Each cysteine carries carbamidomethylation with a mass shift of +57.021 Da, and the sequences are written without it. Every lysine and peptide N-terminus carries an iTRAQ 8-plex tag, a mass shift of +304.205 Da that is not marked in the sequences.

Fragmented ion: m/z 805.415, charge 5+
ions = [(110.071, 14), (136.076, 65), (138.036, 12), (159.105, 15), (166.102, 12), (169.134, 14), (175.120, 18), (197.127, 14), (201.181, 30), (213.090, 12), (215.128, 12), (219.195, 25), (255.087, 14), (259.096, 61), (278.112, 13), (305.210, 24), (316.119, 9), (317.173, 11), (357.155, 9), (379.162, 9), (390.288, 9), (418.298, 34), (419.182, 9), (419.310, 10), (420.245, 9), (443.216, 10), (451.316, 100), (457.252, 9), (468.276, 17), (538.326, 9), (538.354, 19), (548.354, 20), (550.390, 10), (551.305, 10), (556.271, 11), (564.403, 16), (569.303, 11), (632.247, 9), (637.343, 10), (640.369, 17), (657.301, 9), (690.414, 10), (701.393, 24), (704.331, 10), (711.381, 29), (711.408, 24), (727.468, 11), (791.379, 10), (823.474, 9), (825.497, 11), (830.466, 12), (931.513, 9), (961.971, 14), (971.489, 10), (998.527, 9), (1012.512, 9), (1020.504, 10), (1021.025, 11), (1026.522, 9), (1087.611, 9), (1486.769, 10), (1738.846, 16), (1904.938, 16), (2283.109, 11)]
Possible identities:
1. YTAALLGYGEEHETTVLELTYNYGVTEYSK - 0.90
PTMs: only the fixed ones | Chemical formula: C169[13C]14H276N40[15N]2O59 | Matched intensity: 35% | Cleavages seen: 10 of 29 | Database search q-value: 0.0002 | Measured neutral mass: 4022.039 Da
Fragment assignments: 451.316 is y1, 136.076 is Imm-Y, 711.408 is b4, 538.354 is y2, 468.276 is b1, 640.369 is b3, 1738.846 is b13, 110.071 is Imm-H, 961.971 is b15-H2O 2+, 830.466 is y4, 1020.504 is b16 2+, 551.305 is b2-H2O, 457.252 is y5-H2O 2+, 1087.611 is y7, 931.513 is y5, 316.119 is int(GEE), 379.162 is int(TYN)

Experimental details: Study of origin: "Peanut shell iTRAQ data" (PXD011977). Origin (species): Arachis hypogaea. The sample: run type: fraction series; material: shell; extract: high-pH reversed-phase peptide fraction; itraq channels: mixed treatment conditions. Enzyme used for proteolysis: trypsin. Acquisition was done on TripleTOF 5600.